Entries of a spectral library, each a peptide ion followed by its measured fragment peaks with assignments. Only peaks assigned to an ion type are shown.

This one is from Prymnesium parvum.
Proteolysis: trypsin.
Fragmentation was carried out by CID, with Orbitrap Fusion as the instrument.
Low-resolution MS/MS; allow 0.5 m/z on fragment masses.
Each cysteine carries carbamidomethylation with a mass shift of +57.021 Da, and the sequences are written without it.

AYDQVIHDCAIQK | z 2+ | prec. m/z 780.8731
257.2 9 y2-H2O
258.1 11 y2-NH3
275.2 15 y2
350.2 6 b3
414.2 12 b7++
459.4 5 y4
478.1 6 b4
549.2 8 a5
560.2 9 b5-NH3
577.2 30 b5
597.3 12 y10-H2O++
602.3 5 y5-NH3
606.2 21 y10++
619.4 55 y5
663.9 19 y11++
672.3 7 b6-H2O
690.4 14 b6
716.3 15 y6-H2O
734.3 43 y6
772.0 34 precursor-H2O++
827.4 16 b7
871.5 100 y7
872.5 9 y7 iso1
942.6 16 b8
984.6 92 y8
1083.5 7 y9
1173.5 18 b10
1286.6 52 b11
1414.6 30 b12
Assignment confidence: firm

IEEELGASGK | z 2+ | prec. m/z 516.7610
204.1 2 y2
215.2 26 a2
243.2 54 b2
291.2 10 y3
362.2 5 y4
372.2 8 b3
373.0 2 b3 iso1
419.3 25 y5
420.3 5 y5 iso1
483.2 2 b4-H2O
501.2 9 b4
502.2 2 b4 iso1
507.8 11 precursor-H2O++
532.4 12 y6
533.3 3 y6 iso1
586.3 3 a5
596.3 1 b5-H2O
614.4 11 b5
615.3 3 b5 iso1
661.3 14 y7
662.4 5 y7 iso1
742.3 4 b7
743.4 2 b7 iso1
772.4 3 y8-H2O
790.5 100 y8
791.4 44 y8 iso1
829.4 2 b8
919.4 12 y9
920.5 6 y9 iso1
Assignment confidence: firm